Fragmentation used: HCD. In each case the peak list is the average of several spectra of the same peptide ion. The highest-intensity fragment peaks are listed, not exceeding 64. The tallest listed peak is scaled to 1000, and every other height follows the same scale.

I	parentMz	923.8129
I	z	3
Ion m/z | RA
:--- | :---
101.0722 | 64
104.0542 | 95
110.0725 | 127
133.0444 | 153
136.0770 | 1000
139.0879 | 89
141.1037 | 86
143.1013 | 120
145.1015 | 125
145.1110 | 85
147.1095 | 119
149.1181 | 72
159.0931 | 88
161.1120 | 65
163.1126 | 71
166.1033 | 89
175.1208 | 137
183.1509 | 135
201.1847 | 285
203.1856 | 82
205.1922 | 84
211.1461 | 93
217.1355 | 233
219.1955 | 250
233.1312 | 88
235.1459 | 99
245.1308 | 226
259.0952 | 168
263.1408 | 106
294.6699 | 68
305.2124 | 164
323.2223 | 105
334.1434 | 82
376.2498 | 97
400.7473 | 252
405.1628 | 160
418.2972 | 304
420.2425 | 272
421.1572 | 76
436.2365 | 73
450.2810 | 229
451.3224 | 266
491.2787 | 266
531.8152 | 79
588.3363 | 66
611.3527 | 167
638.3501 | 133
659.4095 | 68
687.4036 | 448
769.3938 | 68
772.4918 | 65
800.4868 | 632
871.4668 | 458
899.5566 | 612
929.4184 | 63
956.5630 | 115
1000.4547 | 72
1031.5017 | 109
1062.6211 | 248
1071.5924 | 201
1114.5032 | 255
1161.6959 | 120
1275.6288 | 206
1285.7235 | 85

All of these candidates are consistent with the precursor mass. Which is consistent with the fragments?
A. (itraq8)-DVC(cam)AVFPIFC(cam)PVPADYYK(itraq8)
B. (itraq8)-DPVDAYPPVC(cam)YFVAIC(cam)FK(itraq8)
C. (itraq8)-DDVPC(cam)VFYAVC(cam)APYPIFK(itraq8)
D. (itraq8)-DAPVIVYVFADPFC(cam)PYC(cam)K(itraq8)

D: (itraq8)-DAPVIVYVFADPFC(cam)PYC(cam)K(itraq8). Matched ions (b and y): 2 for A, 3 for B, 2 for C and 14 for D.

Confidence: 99%
Matched peaks:
451.3224,y1 +K(itraq8)
611.3527,y2 +C(cam)
871.4668,y4 +PY
436.2365,y4++
1031.5017,y5 +C(cam)
1275.6288,y7 +PF
420.2425,b1 +(itraq8)-D
491.2787,b2 +A
588.3363,b3 +P
687.4036,b4 +V
800.4868,b5 +I
899.5566,b6 +V
1062.6211,b7 +Y
1161.6959,b8 +V
659.4095,a4
772.4918,a5
217.1355,int. PF-CO
235.1459,int. VY-CO
245.1308,int. PF
263.1408,int. VY
334.1434,int. FAD
405.1628,int. PFC(cam)
421.1572,int. C(cam)PY
133.0444,imm. C(cam)
136.0770,imm. Y
305.2124,cleaved tag